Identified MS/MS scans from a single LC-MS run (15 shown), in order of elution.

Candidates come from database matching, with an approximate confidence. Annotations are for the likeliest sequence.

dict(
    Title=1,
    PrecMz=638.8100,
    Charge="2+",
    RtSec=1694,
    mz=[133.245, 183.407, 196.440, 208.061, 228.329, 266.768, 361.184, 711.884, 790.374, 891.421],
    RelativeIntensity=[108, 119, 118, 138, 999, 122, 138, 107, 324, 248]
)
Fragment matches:
* 361.184 = y3 +GER
* 790.374 = y7
* 891.421 = y8 +T
Plausible peptides:
1. LGNTTSVQDGER | high, 90%
Formula: C50H85N17O22
Theoretical neutral mass: 1275.6055 Da
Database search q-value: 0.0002
Neutral mass: 1275.605 Da

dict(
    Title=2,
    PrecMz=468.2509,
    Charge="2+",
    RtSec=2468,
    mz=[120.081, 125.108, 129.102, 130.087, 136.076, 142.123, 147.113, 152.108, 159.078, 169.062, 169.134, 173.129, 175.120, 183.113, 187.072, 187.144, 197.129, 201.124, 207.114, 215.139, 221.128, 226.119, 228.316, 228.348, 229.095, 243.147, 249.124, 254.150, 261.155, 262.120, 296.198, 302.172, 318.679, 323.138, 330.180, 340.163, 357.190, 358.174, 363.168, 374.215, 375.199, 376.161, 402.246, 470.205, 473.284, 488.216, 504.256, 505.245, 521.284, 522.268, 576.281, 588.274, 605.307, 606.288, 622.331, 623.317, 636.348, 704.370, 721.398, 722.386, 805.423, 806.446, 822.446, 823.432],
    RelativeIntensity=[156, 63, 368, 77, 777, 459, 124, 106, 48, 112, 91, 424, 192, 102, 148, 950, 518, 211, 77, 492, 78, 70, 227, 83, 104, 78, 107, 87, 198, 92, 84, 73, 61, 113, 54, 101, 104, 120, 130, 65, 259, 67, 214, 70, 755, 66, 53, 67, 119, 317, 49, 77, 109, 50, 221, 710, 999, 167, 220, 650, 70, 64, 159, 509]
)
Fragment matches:
* 175.120 = y1 +R
* 402.246 = y3 +QV
* 473.284 = y4 +A
* 636.348 = y5 +Y
* 318.679 = y5++
* 806.446 = y7 +GI
* 187.072 = b2 +EG
* 169.062 = b2-H2O
* 159.078 = a2
* 363.168 = YAQ internal
* 136.076 = Y immonium
Plausible peptides:
1. EGIYAQVR | very high, 99%
Formula: C41H66N12O13
Theoretical neutral mass: 934.4872 Da
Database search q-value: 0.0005
From protein: Large ribosomal subunit protein uL2 (rplB, A0AAX2J225)
Neutral mass: 934.487 Da
Probably mixed in: ITVTFNNK/2 at m/z 468.76, with y1 147.113, b2 215.139, y2 261.155, y3 375.199, y4 522.268, y5 623.317, y6 722.386, y7 823.432

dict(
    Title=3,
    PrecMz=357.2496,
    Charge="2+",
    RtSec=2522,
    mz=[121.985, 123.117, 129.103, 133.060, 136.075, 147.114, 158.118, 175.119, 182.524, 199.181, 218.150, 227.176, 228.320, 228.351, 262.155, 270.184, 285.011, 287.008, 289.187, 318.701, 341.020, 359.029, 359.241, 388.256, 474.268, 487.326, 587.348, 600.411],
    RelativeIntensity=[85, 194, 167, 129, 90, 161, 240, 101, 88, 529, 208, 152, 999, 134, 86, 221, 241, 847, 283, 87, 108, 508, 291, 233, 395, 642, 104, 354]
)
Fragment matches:
* 147.114 = y1 +K
* 218.150 = y2 +A
* 289.187 = y3 +A
* 388.256 = y4 +V
* 487.326 = y5 +V
* 600.411 = y6 +L
* 227.176 = b2 +IL
* 129.103 = y1-H2O
* 199.181 = a2
* 270.184 = VVA internal
Plausible peptides:
1. ILVVAAK | very high, 99%
Formula: C34H64N8O8
Theoretical neutral mass: 712.4847 Da
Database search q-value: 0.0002
From protein: PilM (pilM, B6SE76)
Neutral mass: 712.485 Da

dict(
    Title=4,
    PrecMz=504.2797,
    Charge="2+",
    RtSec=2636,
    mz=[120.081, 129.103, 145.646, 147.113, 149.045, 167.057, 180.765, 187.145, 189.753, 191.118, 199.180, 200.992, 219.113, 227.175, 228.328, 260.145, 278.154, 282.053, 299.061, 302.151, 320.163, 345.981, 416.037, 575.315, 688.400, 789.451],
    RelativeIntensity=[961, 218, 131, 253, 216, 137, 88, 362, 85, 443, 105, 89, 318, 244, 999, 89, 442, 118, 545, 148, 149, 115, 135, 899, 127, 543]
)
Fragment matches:
* 147.113 = y1 +K
* 575.315 = y6
* 688.400 = y7 +I
* 789.451 = y8 +T
* 219.113 = b2 +FA
* 320.163 = b3 +T
* 129.103 = y1-H2O
* 302.151 = b3-H2O
* 191.118 = a2
* 120.081 = F immonium
Plausible peptides:
1. FATIGGQSVK | high, 90%
Formula: C45H74N12O14
Theoretical neutral mass: 1006.5447 Da
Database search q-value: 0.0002
From protein: Malate dehydrogenase (mdh, A0A2P9ENQ0)
Neutral mass: 1006.545 Da

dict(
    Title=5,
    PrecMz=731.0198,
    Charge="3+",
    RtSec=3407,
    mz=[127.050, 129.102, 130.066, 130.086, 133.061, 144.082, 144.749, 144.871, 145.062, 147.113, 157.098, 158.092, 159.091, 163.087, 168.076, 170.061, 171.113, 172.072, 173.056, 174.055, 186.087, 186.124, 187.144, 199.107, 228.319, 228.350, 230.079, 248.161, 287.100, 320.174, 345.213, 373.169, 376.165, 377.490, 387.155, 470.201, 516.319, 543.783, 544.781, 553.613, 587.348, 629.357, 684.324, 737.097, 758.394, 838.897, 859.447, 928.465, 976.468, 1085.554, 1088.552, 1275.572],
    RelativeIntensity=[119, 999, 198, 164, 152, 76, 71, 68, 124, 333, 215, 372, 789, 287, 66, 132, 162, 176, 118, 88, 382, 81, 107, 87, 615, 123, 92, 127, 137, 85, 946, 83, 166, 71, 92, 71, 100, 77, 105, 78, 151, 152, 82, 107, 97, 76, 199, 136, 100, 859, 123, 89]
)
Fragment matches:
* 147.113 = y1 +K
* 248.161 = y2 +T
* 345.213 = y3 +P
* 629.357 = y6 +GNL
* 758.394 = y7 +E
* 859.447 = y8 +T
* 157.098 = b2 +GV
* 130.086 = y1-NH3
* 129.102 = a2
* 186.124 = a3
* 287.100 = GND internal
* 159.091 = W immonium
Plausible peptides:
1. GVGNDAGSVKWTC[+57.0215]TEGNLPTK | high, 90%
Formula: C92H147N27O33S
Theoretical neutral mass: 2190.0375 Da
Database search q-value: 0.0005
From protein: PilA1 (pilA1, B6SE73)
Neutral mass: 2190.038 Da

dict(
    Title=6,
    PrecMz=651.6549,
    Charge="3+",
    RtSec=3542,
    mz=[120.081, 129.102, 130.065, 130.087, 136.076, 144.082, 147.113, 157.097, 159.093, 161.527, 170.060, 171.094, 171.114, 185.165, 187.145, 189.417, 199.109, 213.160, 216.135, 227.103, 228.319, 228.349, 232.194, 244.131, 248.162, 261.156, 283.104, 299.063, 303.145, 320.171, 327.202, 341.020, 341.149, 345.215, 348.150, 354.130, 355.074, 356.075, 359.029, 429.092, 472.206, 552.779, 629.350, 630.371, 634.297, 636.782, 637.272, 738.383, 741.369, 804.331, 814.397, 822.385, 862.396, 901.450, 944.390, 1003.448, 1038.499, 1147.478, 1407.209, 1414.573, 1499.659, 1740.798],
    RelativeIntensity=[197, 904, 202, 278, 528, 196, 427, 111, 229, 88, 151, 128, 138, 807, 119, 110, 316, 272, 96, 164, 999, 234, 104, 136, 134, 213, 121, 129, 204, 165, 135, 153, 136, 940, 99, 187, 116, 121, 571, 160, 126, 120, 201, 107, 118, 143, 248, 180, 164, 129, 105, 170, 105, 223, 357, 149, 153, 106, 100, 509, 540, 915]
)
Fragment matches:
* 147.113 = y1 +K
* 261.156 = y2 +N
* 738.383 = y7
* 901.450 = y8 +Y
* 1038.499 = y9 +H
* 822.385 = y14++
* 1740.798 = y15 +P
* 213.160 = b2 +VL
* 129.102 = y1-H2O
* 130.087 = y1-NH3
* 244.131 = y2-NH3
* 862.396 = y15-NH3++
* 185.165 = a2
* 341.149 = PEN internal
* 120.081 = F immonium
* 136.076 = Y immonium
Plausible peptides:
1. VLPENNTFHYSGVAYNK | high, 90%
Formula: C89H129N23O27
Theoretical neutral mass: 1951.9428 Da
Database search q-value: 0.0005
From protein: Factor H binding protein-like C-terminal domain-containing protein (NCTC10529_01327, A0AAX2J5H2)
Neutral mass: 1951.943 Da

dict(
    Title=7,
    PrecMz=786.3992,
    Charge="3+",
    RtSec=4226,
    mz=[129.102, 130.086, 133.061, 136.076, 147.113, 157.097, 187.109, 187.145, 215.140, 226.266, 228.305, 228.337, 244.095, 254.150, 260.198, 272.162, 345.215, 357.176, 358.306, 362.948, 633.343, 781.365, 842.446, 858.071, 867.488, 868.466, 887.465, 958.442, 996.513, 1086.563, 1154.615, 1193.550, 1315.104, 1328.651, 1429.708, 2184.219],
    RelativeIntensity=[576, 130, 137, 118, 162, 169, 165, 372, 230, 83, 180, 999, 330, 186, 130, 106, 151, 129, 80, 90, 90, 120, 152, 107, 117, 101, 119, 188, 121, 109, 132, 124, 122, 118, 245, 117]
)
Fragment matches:
* 147.113 = y1 +K
* 260.198 = y2 +L
* 867.488 = y7
* 1154.615 = y10 +SAE
* 1328.651 = y12 +SS
* 1429.708 = y13 +T
* 215.140 = b2 +IT
* 272.162 = b3 +G
* 129.102 = y1-H2O
* 130.086 = y1-NH3
* 254.150 = b3-H2O
* 187.145 = a2
* 357.176 = LEN internal
Plausible peptides:
1. ITGLENNSVTSSSAEEEIHVLK | high, 90%
Formula: C99H165N27O39
Theoretical neutral mass: 2356.1758 Da
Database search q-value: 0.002
From protein: Uncharacterized protein conserved in bacteria (NCTC10529_00153, A0AAX2J0R4)
Neutral mass: 2356.176 Da

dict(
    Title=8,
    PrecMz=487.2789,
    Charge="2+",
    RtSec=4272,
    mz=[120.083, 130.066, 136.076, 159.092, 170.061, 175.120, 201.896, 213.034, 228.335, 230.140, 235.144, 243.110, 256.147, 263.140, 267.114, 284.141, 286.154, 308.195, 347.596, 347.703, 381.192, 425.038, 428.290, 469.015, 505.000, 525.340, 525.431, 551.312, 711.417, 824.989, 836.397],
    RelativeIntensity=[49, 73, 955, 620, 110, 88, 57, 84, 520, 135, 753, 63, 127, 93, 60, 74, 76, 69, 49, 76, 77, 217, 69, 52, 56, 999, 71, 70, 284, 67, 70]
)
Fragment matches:
* 428.290 = y4
* 525.340 = y5 +P
* 711.417 = y6 +W
* 263.140 = b2 +YV
* 347.703 = y6-NH3++
* 235.144 = a2
* 284.141 = WP internal
* 286.154 = VW internal
* 308.195 = PPI internal
* 381.192 = WPP internal
* 136.076 = Y immonium
* 159.092 = W immonium
Plausible peptides:
1. YVWPPIAK | high, 90%
Formula: C50H72N10O10
Theoretical neutral mass: 972.5433 Da
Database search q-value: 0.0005
From protein: ATP synthase subunit b (atpF, A0AAX2J2F7)
Neutral mass: 972.543 Da

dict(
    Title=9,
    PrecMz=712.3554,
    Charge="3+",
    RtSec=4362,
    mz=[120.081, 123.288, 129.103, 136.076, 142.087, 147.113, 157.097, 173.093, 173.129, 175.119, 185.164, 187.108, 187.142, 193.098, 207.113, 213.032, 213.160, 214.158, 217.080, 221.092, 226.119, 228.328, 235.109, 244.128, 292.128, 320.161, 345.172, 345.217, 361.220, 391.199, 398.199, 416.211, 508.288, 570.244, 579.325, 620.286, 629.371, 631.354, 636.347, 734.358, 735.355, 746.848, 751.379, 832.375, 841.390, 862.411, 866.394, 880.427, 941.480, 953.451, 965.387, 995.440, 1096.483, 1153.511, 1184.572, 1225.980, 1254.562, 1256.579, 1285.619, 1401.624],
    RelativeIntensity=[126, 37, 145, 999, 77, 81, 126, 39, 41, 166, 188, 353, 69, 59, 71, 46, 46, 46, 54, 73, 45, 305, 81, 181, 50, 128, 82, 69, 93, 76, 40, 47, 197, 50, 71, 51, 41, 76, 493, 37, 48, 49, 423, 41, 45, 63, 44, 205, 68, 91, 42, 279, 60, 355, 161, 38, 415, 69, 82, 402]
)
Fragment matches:
* 175.119 = y1 +R
* 631.354 = y5
* 941.480 = y7 +YF
* 1184.572 = y10 +AGD
* 1285.619 = y11 +T
* 841.390 = y15++
* 213.160 = b2 +IV
* 746.848 = y13-NH3++
* 832.375 = y15-H2O++
* 953.451 = y17-NH3++
* 185.164 = a2
* 120.081 = F immonium
* 136.076 = Y immonium
Plausible peptides:
1. IVQIGDSHTAGDYFTNQLR | high, 90%
Formula: C93H143N27O31
Theoretical neutral mass: 2134.0443 Da
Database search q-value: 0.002
From protein: SGNH hydrolase-type esterase domain-containing protein (NCTC10529_01645, A0AAX2J4V0)
Neutral mass: 2134.044 Da

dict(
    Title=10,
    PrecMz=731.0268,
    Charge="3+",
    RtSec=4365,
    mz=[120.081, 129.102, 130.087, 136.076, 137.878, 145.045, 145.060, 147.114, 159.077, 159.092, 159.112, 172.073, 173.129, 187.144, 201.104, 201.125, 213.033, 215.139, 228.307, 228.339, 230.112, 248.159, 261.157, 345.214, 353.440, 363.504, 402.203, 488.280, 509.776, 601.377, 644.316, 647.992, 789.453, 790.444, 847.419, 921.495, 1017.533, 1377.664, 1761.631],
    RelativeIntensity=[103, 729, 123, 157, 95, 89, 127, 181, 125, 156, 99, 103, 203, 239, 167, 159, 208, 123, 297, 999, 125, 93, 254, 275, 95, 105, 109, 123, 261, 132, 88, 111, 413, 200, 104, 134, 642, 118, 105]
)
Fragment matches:
* 147.114 = y1 +K
* 261.157 = y2 +N
* 488.280 = y4 +NI
* 601.377 = y5 +L
* 789.453 = y7 +ST
* 1017.533 = y9 +PM
* 145.060 = b2 +GS
* 402.203 = b5 +TGV
* 129.102 = y1-H2O
* 130.087 = y1-NH3
Plausible peptides:
1. GSTGVTQTVDGGNPMSTLNINK | high, 90%
Formula: C89H151N27O35S
Theoretical neutral mass: 2190.0587 Da
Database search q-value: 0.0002
From protein: Tfp pilus assembly protein PilW (NCTC10529_01295, A0AAX2J5G7)
Neutral mass: 2190.059 Da

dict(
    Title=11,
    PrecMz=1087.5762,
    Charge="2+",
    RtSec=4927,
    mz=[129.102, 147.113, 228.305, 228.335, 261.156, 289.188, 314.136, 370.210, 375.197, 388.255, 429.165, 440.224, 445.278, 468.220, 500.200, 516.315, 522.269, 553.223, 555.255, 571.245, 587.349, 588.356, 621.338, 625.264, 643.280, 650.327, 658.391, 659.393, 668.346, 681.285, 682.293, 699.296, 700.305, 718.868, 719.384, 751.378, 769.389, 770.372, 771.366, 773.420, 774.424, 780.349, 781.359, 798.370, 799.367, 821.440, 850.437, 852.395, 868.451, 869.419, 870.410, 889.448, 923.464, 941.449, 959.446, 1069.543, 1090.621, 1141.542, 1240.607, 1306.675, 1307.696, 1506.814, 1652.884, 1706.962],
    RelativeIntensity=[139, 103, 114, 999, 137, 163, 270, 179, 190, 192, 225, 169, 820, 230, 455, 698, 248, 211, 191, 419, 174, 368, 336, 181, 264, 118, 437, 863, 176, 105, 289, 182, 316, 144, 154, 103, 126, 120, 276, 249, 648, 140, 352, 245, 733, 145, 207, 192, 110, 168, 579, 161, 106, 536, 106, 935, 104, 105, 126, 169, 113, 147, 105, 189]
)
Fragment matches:
* 147.113 = y1 +K
* 261.156 = y2 +N
* 375.197 = y3 +N
* 522.269 = y4 +F
* 621.338 = y5 +V
* 821.440 = y7 +TV
* 1090.621 = y10 +GVI
* 1306.675 = y12 +TD
* 1506.814 = y14 +TV
* 1706.962 = y16 +SL
* 468.220 = b5
* 555.255 = b6 +S
* 668.346 = b7 +L
* 769.389 = b8 +T
* 868.451 = b9 +V
* 1141.542 = b12 +TDG
* 1240.607 = b13 +V
* 1652.884 = b17
* 129.102 = y1-H2O
* 650.327 = b7-H2O
* 751.378 = b8-H2O
* 850.437 = b9-H2O
* 718.868 = b15-H2O++
* 440.224 = a5
Plausible peptides:
1. GSSVHSLTVTDGVITVVFNNK | very high, 99%
Formula: C95H156N26O32
Theoretical neutral mass: 2173.1379 Da
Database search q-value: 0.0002
From protein: PilA2 (pilA2, B6SE74)
Neutral mass: 2173.138 Da

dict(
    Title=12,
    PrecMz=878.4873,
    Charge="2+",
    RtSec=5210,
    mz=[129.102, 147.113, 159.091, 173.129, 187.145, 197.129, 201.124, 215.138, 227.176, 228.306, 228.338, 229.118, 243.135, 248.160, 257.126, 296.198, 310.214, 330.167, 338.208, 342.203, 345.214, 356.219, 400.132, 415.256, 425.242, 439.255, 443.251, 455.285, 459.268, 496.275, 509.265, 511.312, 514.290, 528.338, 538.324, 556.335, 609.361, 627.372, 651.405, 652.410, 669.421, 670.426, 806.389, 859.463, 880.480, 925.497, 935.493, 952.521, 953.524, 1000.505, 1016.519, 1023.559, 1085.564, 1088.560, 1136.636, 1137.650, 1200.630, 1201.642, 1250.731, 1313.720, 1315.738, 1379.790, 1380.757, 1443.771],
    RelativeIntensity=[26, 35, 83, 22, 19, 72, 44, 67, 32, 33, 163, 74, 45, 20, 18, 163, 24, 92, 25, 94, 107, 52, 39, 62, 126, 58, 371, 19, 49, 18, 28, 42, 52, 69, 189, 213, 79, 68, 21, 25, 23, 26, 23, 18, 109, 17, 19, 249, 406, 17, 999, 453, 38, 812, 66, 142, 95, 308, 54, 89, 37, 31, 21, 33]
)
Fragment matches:
* 459.268 = y4
* 806.389 = y7 +AM[+15.9949]E
* 1016.519 = y9 +PI
* 1200.630 = y11 +IA
* 1313.720 = y12 +L
* 215.138 = b2 +IT
* 443.251 = b4 +VE
* 556.335 = b5 +L
* 669.421 = b6 +I
* 952.521 = y9-CH4SO
* 1023.559 = y10-CH4SO
* 1136.636 = y11-CH4SO
* 197.129 = b2-H2O
* 296.198 = b3-H2O
* 425.242 = b4-H2O
* 538.324 = b5-H2O
* 651.405 = b6-H2O
* 187.145 = a2
* 415.256 = a4
* 528.338 = a5
* 330.167 = TVE internal
* 338.208 = ELI-H2O internal
* 342.203 = VEL internal
* 356.219 = ELI internal
* 455.285 = VELI internal
Plausible peptides:
1. ITVELIAPIAM[+15.9949]ENGLR | high, 90%
Formula: C77H134N20O24S
Theoretical neutral mass: 1754.9601 Da
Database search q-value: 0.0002
From protein: Elongation factor Tu (tufA_1, A0AAX2J199)
Neutral mass: 1754.960 Da

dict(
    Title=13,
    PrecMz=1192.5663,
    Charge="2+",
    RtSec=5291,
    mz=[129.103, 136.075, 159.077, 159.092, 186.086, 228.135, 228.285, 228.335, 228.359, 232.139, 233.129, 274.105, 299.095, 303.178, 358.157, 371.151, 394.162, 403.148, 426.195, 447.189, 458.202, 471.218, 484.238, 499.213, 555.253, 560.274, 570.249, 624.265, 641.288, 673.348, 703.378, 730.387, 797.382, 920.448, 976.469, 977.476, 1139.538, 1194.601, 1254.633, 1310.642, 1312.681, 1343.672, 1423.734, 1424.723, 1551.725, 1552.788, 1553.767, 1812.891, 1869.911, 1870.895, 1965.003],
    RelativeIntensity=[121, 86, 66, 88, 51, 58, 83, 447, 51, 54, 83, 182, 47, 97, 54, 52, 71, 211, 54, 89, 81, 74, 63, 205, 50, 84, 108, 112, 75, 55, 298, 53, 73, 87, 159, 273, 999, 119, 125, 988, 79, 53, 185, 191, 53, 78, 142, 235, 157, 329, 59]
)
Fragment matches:
* 232.139 = y2 +GR
* 303.178 = y3 +A
* 703.378 = y7
* 976.469 = y10 +GTD
* 1139.538 = y11 +Y
* 159.077 = b2 +TG
* 274.105 = b3 +D
* 403.148 = b4 +E
* 447.189 = GPYE internal
* 560.274 = PYELG internal
* 136.075 = Y immonium
Plausible peptides:
1. TGDEIGPYELGIYGTDASEIAGR | high, 90%
Formula: C103H158N26O39
Theoretical neutral mass: 2383.1179 Da
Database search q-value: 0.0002
From protein: Factor H binding protein-like C-terminal domain-containing protein (NCTC10529_01327, A0AAX2J5H2)
Neutral mass: 2383.118 Da

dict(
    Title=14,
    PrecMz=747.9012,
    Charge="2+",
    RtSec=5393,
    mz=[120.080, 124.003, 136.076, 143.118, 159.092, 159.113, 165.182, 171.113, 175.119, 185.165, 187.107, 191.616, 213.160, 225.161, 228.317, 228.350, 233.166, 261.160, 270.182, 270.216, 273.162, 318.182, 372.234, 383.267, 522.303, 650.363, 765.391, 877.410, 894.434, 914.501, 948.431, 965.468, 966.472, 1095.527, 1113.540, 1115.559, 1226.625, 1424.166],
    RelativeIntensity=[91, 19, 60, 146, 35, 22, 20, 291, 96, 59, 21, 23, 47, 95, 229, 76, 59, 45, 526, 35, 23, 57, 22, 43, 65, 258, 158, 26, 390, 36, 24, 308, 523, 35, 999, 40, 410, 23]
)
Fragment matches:
* 175.119 = y1 +R
* 522.303 = y4 +SFL
* 650.363 = y5 +Q
* 765.391 = y6 +D
* 894.434 = y7 +E
* 965.468 = y8 +A
* 171.113 = b2 +GL
* 270.182 = b3 +V
* 383.267 = b4 +L
* 877.410 = y7-NH3
* 143.118 = a2
* 185.165 = LV-CO internal
* 213.160 = LV internal
* 233.166 = LF-CO internal
* 261.160 = LF internal
* 120.080 = F immonium
Plausible peptides:
1. GLVLFAEDQSFLR | very high, 99%
Formula: C69H107N17O20
Theoretical neutral mass: 1493.7878 Da
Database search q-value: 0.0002
From protein: Outer membrane protein assembly factor BamD (comL, A0AAX2J545)
Neutral mass: 1493.788 Da

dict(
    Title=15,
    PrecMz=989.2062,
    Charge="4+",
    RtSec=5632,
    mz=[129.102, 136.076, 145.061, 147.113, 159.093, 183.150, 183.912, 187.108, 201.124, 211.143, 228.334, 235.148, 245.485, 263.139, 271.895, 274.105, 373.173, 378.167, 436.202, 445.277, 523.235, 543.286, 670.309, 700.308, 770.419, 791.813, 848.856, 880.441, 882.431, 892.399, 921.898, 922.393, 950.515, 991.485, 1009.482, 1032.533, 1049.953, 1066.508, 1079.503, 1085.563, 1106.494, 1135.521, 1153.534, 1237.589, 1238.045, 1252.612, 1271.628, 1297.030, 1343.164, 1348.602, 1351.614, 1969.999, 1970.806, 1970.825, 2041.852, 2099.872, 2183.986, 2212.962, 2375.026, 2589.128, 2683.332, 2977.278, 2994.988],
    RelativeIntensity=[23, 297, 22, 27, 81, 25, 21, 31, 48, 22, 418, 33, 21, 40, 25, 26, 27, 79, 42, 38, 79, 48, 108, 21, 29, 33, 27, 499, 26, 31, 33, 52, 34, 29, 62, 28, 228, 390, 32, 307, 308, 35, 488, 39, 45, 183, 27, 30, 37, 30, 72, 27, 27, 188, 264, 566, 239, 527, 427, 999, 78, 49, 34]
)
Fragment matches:
* 147.113 = y1 +K
* 436.202 = y4 +SSD
* 523.235 = y5 +S
* 670.309 = y6 +F
* 880.441 = y8 +PL
* 1009.482 = y9 +E
* 1066.508 = y10 +G
* 1153.534 = y11 +S
* 1252.612 = y12 +V
* 791.813 = b13++
* 921.898 = b15++ +LF
* 1970.825 = b16 +Q
* 2041.852 = b17 +A
* 1049.953 = b18++ +G
* 700.308 = b18+++
* 1106.494 = b19++ +I
* 2375.026 = b20 +Y
* 2589.128 = b22 +VD
* 1351.614 = b23++ +I
* 129.102 = y1-H2O
* 991.485 = y9-H2O
* 1135.521 = y11-H2O
* 145.061 = SG internal
* 183.150 = PL-CO internal
* 187.108 = VS internal
* 211.143 = PL internal
* 263.139 = YV internal
* 274.105 = SGE internal
* 373.173 = VSGE internal
* 378.167 = YVD internal
* 136.076 = Y immonium
* 922.393 = b15++ M+1
Plausible peptides:
1. SDTEYAFSHEYDHLFQAGIYVDIVSGEPLFSSSDK | very high, 99%
Formula: C179H253N41O61
Theoretical neutral mass: 3952.7956 Da
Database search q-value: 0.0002
From protein: Multifunctional fusion protein (msrAB, A0AAX2IZY8)
Neutral mass: 3952.796 Da

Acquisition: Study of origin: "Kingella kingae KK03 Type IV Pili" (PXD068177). Sampled organism(s): Kingella kingae PYKK081. Proteomic identification of proteins in purified type IV pili from wild-type Kingella kingae strain KK03, used to find the minor pilins that make up the pilus. A single pilus preparation was analysed; the rest of the study used genetics, adherence, motility and transformation assays. Experimental condition: strain: KK03; genotype: wild type; material: purified type IV pili; medium: chocolate agar. Cleaved with trypsin. Recorded on Orbitrap Exploris 480.